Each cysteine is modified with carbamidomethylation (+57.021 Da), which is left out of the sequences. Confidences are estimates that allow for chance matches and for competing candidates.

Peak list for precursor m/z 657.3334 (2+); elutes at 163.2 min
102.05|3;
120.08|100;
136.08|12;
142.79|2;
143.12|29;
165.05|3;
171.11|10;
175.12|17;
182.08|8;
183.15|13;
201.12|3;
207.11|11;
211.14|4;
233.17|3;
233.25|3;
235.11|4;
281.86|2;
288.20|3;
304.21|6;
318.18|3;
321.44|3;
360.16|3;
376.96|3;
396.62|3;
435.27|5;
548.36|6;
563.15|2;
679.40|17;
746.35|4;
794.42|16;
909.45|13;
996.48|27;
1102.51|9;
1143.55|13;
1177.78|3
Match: GLFSDDMLFLR, confident, 99%
Molecular formula: C60H92N14O17S | Calculated mass: 1312.6486 Da | Matched intensity: 76% | Source protein: WD repeat-containing protein 47 (WDR47, O94967) | Taxon: Homo sapiens | Precursor neutral mass: 1312.652 Da | Termini: one end was not made by the enzyme | Order taken from the database: G1-L2
Marked peaks: 120.08 imm(F), 143.12 a2, 171.11 b2, 175.12 y1, 207.11 int FS-28, 235.11 int FS, 288.20 y2, 318.18 b3, 360.16 int DML, 435.27 y3, 548.36 y4, 679.40 y5, 794.42 y6, 909.45 y7, 996.48 y8, 1143.55 y9

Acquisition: Species sampled: Homo sapiens. Label-free quantitative proteomics of microvessels isolated from human brain samples to measure drug-metabolizing enzymes, transporters and other proteins for use in physiologically based pharmacokinetic models. The samples are individual donor brains. Sample details: material: brain microvessels; extract: tryptic peptides (FASP). Enzymatic digestion was performed using trypsin. Precursors were fragmented using HCD; instrument: Q Exactive HF.